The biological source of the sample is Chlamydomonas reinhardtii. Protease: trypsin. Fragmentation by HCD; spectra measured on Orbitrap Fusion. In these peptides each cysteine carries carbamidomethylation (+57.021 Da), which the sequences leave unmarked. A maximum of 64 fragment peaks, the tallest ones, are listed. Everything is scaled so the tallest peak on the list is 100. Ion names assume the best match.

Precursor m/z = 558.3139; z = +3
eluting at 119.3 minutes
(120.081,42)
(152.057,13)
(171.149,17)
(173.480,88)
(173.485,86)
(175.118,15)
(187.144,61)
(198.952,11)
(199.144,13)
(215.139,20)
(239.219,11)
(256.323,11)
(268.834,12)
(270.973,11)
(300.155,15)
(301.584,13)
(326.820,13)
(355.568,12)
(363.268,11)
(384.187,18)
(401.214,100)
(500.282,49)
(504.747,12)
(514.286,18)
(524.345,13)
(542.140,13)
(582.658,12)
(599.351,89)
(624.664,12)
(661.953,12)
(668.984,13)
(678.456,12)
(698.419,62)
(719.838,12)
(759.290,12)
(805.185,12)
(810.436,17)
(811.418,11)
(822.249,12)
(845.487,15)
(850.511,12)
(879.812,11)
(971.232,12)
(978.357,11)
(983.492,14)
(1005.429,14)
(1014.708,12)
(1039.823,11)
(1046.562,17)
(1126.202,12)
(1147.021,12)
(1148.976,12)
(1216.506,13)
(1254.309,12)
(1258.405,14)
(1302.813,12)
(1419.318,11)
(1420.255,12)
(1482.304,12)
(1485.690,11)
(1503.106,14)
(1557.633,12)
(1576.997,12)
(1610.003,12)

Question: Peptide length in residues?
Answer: Number of residues: 15.

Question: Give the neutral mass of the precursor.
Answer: In daltons, 1671.920, from (m/z − 1.00728) × 3.

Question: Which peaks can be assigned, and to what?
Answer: [(120.081, "immonium F"), (171.149, "VV-CO internal"), (175.118, "y1"), (187.144, "a2"), (199.144, "VV internal"), (215.139, "b2"), (300.155, "LDA internal"), (384.187, "y3-NH3"), (401.214, "y3"), (500.282, "y4"), (514.286, "b5"), (599.351, "y5"), (698.419, "y6"), (810.436, "b8-H2O"), (811.418, "b8-NH3"), (845.487, "y7"), (1046.562, "y9")]

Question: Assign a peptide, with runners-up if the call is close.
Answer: TLLDALNSFVVVPER
Estimated confidence: 0.99

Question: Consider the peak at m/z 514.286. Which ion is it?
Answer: That peak, m/z 514.286, is b5: the first 5 residues (TLLDA), charge 1+.